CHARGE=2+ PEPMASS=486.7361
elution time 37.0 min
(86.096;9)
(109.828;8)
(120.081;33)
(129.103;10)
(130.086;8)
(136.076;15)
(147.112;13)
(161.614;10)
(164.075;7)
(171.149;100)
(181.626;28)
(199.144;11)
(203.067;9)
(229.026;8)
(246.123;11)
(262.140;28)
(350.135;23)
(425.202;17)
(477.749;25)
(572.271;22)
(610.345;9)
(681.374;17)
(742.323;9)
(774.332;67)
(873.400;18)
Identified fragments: 147.112 [y1] | 262.140 [y2] | 425.202 [y3] | 572.271 [y4] | 774.332 [y6] | 873.400 [y7] | 199.144 [b2] | 129.103 [y1-H2O] | 130.086 [y1-NH3] | 171.149 [a2] | 203.067 [internal SD] | 350.135 [internal SDF] | 120.081 [imm. F] | 136.076 [imm. Y]
Ranked matches: {"VVSDFYDK": "almost certain, 99%"}
PTMs: none
Chemical formula: C45H65N9O15
Share of listed intensity explained: 72%
Bond coverage: 6 of 7
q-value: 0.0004
Measured neutral mass: 971.458 Da
Peptide ends: one end was not made by the enzyme
Residues the ladder does not order: S3-D4

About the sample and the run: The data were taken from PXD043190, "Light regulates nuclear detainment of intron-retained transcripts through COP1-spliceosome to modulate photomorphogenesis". Species of origin: Arabidopsis thaliana. The proteins underwent trypsin digestion. Acquisition details: instrument Orbitrap Fusion, fragmentation HCD.